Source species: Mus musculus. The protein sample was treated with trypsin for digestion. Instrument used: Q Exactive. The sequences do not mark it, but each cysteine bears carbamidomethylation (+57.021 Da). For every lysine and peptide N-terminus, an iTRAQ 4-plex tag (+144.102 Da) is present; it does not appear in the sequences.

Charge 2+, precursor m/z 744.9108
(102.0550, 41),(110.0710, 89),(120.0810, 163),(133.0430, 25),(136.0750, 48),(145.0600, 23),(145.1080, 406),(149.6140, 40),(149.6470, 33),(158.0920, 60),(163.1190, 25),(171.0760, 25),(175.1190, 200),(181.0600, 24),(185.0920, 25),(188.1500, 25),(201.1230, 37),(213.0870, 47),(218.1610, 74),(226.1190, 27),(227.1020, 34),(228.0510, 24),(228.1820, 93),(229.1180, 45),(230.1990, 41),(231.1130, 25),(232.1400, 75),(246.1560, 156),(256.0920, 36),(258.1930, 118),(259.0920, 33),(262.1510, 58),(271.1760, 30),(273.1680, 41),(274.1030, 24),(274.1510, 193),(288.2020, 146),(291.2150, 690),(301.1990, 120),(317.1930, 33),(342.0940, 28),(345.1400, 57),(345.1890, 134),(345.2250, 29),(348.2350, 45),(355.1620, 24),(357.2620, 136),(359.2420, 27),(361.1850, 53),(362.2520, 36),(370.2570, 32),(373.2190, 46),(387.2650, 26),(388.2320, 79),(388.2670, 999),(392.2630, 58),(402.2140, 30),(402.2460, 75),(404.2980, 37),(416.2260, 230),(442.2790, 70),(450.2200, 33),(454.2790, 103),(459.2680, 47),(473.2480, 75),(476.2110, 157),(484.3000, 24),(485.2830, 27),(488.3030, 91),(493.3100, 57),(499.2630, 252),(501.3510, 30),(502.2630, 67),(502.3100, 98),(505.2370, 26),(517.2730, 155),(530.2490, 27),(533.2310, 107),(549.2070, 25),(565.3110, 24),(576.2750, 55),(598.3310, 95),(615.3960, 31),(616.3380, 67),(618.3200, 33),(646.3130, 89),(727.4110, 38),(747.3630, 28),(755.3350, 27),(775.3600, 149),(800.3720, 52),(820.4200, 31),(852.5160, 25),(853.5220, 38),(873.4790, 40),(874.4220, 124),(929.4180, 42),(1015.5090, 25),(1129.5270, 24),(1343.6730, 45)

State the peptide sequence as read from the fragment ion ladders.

Neutral precursor mass: 1487.807 Da, from m/z 744.9108 at charge 2+.

The y series goes from the C-terminus, and its starting value is water plus a proton (19.018):
y1 291.2150: +272.1972 = K(+144.10)
y2 388.2670: +97.0520 = P
y3 502.3100: +114.0430 = N
y4 615.3960: +113.0860 = L/I
y6 873.4790: +258.0830 = maybe E + E
Remaining mass between the last y ion and MH+: 615.34 = a gap (residues unknown)

b fragments, read from the N-terminus, starting with one proton (1.007):
b1 274.1510: +273.1437 = E with the terminal +144.10
b2 345.1890: +71.0380 = A
b3 416.2260: +71.0370 = A
b4 517.2730: +101.0470 = T
b5 616.3380: +99.0650 = V
b7 874.4220: +258.0840 = maybe E + E

What the steps support is EAATV<258.0840>LNPK; they leave the rest open. Leu and Ile weigh the same, so both are written L.

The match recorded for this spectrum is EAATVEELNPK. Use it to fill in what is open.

The gap of 258.0840 is EE, calculated 258.085.
The peptide's calculated mass is 1487.808 Da.

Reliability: 99%
Identified fragments: 102.0550 E immonium, 145.1080 tag ion, 201.1230 internal TV, 229.1180 internal VE, 246.1560 a1, 259.0920 internal EE, 274.1510 b1, 291.2150 y1, 317.1930 a2, 345.1890 b2, 370.2570 y2-H2O, 388.2320 a3, 388.2670 y2, 416.2260 b3, 484.3000 y3-H2O, 485.2830 y3-NH3, 499.2630 b4-H2O, 502.3100 y3, 517.2730 b4, 598.3310 b5-H2O, 615.3960 y4, 616.3380 b5, 727.4110 y5-NH3, 873.4790 y6, 874.4220 b7